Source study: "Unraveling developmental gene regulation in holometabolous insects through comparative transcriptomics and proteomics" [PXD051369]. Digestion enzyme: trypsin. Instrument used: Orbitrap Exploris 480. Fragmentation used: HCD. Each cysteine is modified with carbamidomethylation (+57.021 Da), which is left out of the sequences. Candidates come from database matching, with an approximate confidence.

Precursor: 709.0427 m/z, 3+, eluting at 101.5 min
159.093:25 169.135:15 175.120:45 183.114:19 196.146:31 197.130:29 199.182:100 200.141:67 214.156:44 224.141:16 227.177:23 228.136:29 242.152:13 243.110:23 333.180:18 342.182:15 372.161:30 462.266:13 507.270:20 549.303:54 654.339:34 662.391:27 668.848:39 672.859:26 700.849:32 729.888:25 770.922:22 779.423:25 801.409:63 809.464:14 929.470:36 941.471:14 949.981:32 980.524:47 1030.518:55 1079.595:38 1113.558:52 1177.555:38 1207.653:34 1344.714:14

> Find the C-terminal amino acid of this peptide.
That is arginine (R).

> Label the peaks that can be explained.
- 175.120: y1 +R
- 462.266: y4 +SSL
- 549.303: y5 +S
- 662.391: y6 +I
- 809.464: y7 +F
- 980.524: y9 +GN
- 1079.595: y10 +V
- 1207.653: y11 +Q
- 1344.714: y12 +H
- 672.859: y12++
- 770.922: y14++ +PV
- 949.981: y17++ +DNE
- 227.177: b2 +LL
- 941.471: y17-NH3++
- 199.182: a2

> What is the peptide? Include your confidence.
LLDNEPVHQVGNFISSSLR - confident, 99%